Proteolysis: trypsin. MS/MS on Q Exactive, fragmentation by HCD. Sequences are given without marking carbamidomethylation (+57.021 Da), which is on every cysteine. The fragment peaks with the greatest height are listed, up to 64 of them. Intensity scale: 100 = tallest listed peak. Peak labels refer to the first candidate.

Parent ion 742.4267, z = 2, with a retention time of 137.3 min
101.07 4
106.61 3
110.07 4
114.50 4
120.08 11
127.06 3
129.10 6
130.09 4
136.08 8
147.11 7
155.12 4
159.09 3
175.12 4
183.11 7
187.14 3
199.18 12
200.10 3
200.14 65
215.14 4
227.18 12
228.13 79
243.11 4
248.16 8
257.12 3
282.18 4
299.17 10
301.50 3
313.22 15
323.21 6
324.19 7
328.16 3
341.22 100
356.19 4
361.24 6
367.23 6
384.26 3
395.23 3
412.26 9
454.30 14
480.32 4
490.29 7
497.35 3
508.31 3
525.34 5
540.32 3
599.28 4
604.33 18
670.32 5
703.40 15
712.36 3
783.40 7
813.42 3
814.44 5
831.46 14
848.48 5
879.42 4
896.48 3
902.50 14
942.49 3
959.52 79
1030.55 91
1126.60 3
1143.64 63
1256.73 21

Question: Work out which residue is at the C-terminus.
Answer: Lysine (K).

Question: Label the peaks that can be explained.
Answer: 101.07 = imm. Q, 129.10 = y1-H2O, 130.09 = y1-NH3, 147.11 = y1, 187.14 = int LT-CO, 199.18 = int LL-CO, 200.10 = int AQ, 200.14 = a2, 215.14 = int LT, 227.18 = int LL, 228.13 = b2, 248.16 = y2, 257.12 = int GAQ, 299.17 = int AQV, 313.22 = a3, 323.21 = b3-H2O, 324.19 = b3-NH3, 341.22 = b3, 356.19 = int GAQV, 361.24 = y3, 454.30 = b4, 490.29 = y4, 497.35 = a5, 508.31 = b5-NH3, 525.34 = b5, 604.33 = y5, 703.40 = y6, 814.44 = y7-NH3, 831.46 = y7, 902.50 = y8, 942.49 = y9-NH3, 959.52 = y9, 1030.55 = y10, 1126.60 = y11-NH3, 1143.64 = y11, 1256.73 = y12

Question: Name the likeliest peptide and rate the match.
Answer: NLLLAGAQVNELTK
Certainty: 0.99
Competing matches: none close

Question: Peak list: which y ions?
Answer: y1, y2, y3, y4, y5, y6, y7, y8, y9, y10, y11 and y12.

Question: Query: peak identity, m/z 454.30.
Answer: That peak, m/z 454.30, is b4: the first 4 residues (NLLL), charge 1+.

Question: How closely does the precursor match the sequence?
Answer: The calculated m/z comes out at 742.4276, for an error of -1.2 ppm.